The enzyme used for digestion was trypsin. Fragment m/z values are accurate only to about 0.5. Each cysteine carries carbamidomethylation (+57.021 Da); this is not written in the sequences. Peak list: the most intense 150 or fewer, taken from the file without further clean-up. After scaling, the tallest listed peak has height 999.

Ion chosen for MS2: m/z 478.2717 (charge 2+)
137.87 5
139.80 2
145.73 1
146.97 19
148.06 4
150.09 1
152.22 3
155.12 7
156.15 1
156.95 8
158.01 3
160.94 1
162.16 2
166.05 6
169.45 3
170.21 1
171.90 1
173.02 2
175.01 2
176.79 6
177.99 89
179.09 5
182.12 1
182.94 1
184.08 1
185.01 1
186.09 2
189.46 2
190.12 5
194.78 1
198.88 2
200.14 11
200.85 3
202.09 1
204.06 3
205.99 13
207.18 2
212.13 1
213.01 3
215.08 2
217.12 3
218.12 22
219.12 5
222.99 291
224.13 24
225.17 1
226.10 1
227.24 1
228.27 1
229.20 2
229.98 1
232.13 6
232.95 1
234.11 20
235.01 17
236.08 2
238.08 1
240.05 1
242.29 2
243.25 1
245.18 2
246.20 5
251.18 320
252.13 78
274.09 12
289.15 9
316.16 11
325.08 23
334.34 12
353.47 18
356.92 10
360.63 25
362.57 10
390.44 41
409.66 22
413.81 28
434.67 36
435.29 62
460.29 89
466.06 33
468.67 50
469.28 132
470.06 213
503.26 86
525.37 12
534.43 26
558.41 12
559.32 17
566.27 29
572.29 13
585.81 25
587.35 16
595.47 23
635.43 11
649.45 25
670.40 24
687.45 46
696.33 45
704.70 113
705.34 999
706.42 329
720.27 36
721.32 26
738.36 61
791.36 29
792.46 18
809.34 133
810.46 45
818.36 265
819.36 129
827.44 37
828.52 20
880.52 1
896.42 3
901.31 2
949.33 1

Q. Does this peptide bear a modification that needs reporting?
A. Yes, record oxidation on W3.

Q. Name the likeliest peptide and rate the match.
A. HIW(ox)ITAAK - probable, 90%

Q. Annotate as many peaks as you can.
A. 218.12 is y2, 222.99 is a2, 251.18 is b2, 409.66 is y7²⁺, 435.29 is b3-H2O, 469.28 is p-H2O²⁺, 470.06 is p-NH3²⁺, 503.26 is y5, 566.27 is b4, 687.45 is y6-H2O, 705.34 is y6, 706.42 is y6 iso1, 720.27 is b6-H2O, 738.36 is b6, 791.36 is b7-H2O, 792.46 is b7-H2O iso1, 809.34 is b7, 810.46 is b7 iso1, 818.36 is y7, 819.36 is y7 iso1